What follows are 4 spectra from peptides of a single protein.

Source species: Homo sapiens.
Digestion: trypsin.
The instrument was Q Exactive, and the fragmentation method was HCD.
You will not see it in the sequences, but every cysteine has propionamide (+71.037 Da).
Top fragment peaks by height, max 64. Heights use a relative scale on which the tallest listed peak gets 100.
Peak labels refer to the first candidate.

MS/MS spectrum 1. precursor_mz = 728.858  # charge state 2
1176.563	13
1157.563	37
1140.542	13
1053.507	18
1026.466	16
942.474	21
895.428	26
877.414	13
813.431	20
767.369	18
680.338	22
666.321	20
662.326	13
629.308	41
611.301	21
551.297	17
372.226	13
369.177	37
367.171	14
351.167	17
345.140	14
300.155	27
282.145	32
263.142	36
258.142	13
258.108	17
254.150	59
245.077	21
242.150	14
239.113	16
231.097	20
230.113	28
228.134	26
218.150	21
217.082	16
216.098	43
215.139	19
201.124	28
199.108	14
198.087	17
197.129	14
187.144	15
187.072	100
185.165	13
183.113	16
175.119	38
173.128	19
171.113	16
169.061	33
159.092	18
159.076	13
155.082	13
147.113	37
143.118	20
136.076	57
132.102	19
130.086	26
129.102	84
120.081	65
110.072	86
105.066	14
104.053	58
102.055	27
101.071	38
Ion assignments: [(132.10, "y1"), (263.14, "y2"), (629.31, "y5"), (813.43, "y7"), (942.47, "y8"), (1157.56, "y10"), (187.07, "b2"), (300.16, "b3"), (611.30, "y5-H2O"), (1053.51, "y9-NH3"), (1140.54, "y10-NH3"), (169.06, "b2-H2O"), (282.15, "b3-H2O"), (369.18, "b4-H2O"), (1176.56, "b11-H2O"), (102.06, "a1"), (159.08, "a2"), (345.14, "int(SQE)"), (367.17, "int(HTQ)"), (101.07, "Imm-Q"), (104.05, "Imm-M"), (110.07, "Imm-H")]
Hits: {"EGISQEALHTQML": "99%"}

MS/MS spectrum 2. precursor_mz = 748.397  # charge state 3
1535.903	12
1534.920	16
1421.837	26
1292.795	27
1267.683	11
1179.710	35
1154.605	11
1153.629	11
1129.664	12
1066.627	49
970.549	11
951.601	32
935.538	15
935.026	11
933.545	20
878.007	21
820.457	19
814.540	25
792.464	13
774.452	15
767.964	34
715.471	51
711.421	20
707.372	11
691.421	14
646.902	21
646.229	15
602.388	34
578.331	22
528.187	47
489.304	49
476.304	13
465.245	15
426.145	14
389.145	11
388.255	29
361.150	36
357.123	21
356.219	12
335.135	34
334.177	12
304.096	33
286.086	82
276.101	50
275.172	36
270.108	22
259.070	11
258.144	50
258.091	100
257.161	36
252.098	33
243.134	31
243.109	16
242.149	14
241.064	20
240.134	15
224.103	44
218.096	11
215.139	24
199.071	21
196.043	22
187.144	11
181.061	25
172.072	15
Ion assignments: [(275.17, "y2"), (388.26, "y3"), (489.30, "y4"), (602.39, "y5"), (715.47, "y6"), (814.54, "y7"), (951.60, "y8"), (476.30, "y8^2+"), (1066.63, "y9"), (1179.71, "y10"), (1292.80, "y11"), (646.90, "y11^2+"), (1421.84, "y12"), (711.42, "y12^2+"), (1534.92, "y13"), (767.96, "y13^2+"), (878.01, "y15^2+"), (935.03, "y16^2+"), (970.55, "y17^2+"), (304.10, "b2"), (257.16, "y2-H2O"), (258.14, "y2-NH3"), (286.09, "b2-H2O"), (357.12, "b3-H2O"), (528.19, "b5-H2O"), (276.10, "a2"), (172.07, "int(NG)"), (187.14, "int(LT-CO)"), (215.14, "int(LT)"), (242.15, "int(LQ)"), (243.11, "int(ANG)"), (243.13, "int(LE)"), (334.18, "int(GYL)"), (335.14, "int(NGY)"), (356.22, "int(LEL)"), (465.25, "int(LDHV)")]
Hits: {"ECANGYLELLDHVLLTLQK": "99%"}

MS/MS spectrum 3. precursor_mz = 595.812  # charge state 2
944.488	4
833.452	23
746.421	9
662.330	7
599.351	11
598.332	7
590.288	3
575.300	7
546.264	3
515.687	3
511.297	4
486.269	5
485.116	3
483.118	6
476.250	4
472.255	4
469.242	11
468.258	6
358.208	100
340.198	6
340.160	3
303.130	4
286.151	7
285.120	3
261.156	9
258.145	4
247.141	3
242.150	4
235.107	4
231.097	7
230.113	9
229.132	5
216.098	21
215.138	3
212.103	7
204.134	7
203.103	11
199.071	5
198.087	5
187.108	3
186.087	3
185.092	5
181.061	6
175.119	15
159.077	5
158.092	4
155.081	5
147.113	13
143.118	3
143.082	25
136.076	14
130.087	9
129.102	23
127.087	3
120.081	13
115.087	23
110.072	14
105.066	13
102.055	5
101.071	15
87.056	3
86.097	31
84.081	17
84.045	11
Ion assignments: [(147.11, "y1"), (204.13, "y2"), (261.16, "y3"), (358.21, "y4"), (486.27, "y5"), (599.35, "y6"), (746.42, "y7"), (833.45, "y8"), (143.08, "b2"), (230.11, "b3"), (129.10, "y1-H2O"), (130.09, "y1-NH3"), (187.11, "y2-NH3"), (340.20, "y4-H2O"), (469.24, "y5-NH3"), (944.49, "y9-NH3"), (472.26, "y9-H2O^2+"), (212.10, "b3-H2O"), (340.16, "b4-H2O"), (115.09, "a2"), (127.09, "int(PG-CO)"), (155.08, "int(PG)"), (159.08, "int(AS)"), (198.09, "int(SQ-H2O)"), (216.10, "int(SQ)"), (235.11, "int(SF)"), (242.15, "int(LQ)"), (285.12, "int(SQS-H2O)"), (303.13, "int(SQS)"), (476.25, "int(QSFL)"), (84.05, "Imm-Q-NH3"), (84.08, "Imm-K-NH3"), (86.10, "Imm-L/I"), (101.07, "Imm-Q"), (120.08, "Imm-F")]
Hits: {"AASQSFLQPGGK": "99%"}

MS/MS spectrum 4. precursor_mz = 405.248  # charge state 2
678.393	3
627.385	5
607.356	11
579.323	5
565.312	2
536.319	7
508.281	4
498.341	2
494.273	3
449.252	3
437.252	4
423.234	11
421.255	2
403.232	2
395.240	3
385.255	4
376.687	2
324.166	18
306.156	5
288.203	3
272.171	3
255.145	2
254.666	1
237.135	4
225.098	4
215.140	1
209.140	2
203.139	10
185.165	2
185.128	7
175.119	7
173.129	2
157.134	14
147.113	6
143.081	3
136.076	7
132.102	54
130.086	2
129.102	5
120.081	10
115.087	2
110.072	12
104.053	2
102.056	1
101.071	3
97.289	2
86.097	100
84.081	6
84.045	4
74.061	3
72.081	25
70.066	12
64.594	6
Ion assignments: [(132.10, "y1"), (203.14, "y2"), (324.17, "b3"), (423.23, "b4"), (536.32, "b5"), (607.36, "b6"), (678.39, "b7"), (185.13, "y2-H2O"), (306.16, "b3-H2O"), (395.24, "a4"), (115.09, "int(AA-CO)"), (143.08, "int(AA)"), (209.14, "int(HV-CO)"), (225.10, "int(SH)"), (237.14, "int(HV)"), (421.26, "int(HVLA)"), (437.25, "int(SHVL)"), (72.08, "Imm-V"), (86.10, "Imm-L/I"), (110.07, "Imm-H")]
Hits: {"VSHVLAAL": "95%"}

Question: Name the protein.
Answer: Talin-1 (TLN1, Q9Y490).